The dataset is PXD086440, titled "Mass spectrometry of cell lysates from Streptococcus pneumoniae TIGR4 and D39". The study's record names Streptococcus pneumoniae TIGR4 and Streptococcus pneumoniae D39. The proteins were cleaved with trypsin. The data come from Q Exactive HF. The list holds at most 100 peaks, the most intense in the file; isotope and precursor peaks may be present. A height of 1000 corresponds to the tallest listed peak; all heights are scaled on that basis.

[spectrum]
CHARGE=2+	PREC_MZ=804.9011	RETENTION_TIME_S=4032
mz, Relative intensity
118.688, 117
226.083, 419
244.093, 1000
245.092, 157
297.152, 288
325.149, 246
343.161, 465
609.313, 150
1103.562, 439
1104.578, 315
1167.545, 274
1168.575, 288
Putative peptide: ENVVPNTM[Oxidation]VFDSIK, probability 60% / none of these, probability 40%
Ions assigned:
- 226.083: b2-H2O
- 244.093: b2
- 325.149: b3-H2O
- 343.161: b3
- 609.313: y5